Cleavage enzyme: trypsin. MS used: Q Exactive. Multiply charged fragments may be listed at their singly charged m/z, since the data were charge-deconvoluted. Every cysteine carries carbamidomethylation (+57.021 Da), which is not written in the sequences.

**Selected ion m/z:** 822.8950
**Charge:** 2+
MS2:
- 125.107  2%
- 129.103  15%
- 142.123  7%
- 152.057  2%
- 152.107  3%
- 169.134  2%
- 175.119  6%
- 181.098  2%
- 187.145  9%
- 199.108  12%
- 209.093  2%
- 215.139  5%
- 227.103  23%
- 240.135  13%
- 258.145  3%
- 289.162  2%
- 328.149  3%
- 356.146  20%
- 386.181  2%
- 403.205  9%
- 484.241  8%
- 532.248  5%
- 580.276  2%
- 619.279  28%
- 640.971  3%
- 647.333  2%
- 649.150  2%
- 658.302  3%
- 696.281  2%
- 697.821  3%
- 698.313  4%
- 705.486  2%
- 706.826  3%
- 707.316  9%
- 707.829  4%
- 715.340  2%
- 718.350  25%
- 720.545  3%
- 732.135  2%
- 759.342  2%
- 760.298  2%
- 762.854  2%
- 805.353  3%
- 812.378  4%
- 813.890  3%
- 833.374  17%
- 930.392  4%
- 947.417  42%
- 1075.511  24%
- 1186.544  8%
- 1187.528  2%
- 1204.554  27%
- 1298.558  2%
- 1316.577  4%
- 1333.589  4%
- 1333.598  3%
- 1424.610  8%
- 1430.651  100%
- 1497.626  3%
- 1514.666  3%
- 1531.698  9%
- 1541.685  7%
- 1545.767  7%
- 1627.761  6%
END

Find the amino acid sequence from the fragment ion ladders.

The neutral mass calculated from the precursor m/z 822.8950 and charge 2+ is 1643.775 Da.

From the C-terminus, the y series, with water plus one proton (19.018) as its origin:
y1 175.119: +156.101 = R
y2 289.162: +114.043 = N
y3 403.205: +114.043 = N
y4 532.248: +129.043 = E
y5 619.279: +87.031 = S
y6 718.350: +99.071 = V
y7 833.374: +115.024 = D
y8 947.417: +114.043 = N
y9 1075.511: +128.094 = K
y10 1204.554: +129.043 = E
y11 1333.598: +129.044 = E
y12 1430.651: +97.053 = P
y13 1531.698: +101.047 = T
Step from the last y ion to MH+: 113.08 = L/I

Peptide matched to the spectrum: LTPEEKNDVSENNR, computed mass 1643.775 Da. The ladders do not distinguish L from I.

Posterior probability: 99%
Assignments: {"175.119": "y1+", "289.162": "y2+", "403.205": "y3+", "532.248": "y4+", "619.279": "y5+", "718.350": "y6+", "833.374": "y7+", "947.417": "y8+", "1075.511": "y9+", "1204.554": "y10+", "1333.598": "y11+", "1430.651": "y12+", "1531.698": "y13+", "215.139": "b2+", "386.181": "y3-NH3+", "930.392": "y8-NH3+", "1186.544": "y10-H2O+", "1187.528": "y10-NH3+", "1316.577": "y11-NH3+", "658.302": "y11-H2O++", "706.826": "y12-H2O++", "707.316": "y12-NH3++", "1514.666": "y13-NH3+", "187.145": "a2+", "813.890": "prec-H2O++", "181.098": "int(TP-H2O)", "199.108": "int(TP)", "209.093": "int(PE-H2O)", "227.103": "int(PE)", "240.135": "int(EK-H2O)", "258.145": "int(EK)", "328.149": "int(TPE)", "356.146": "int(PEE)", "484.241": "int(PEEK)"}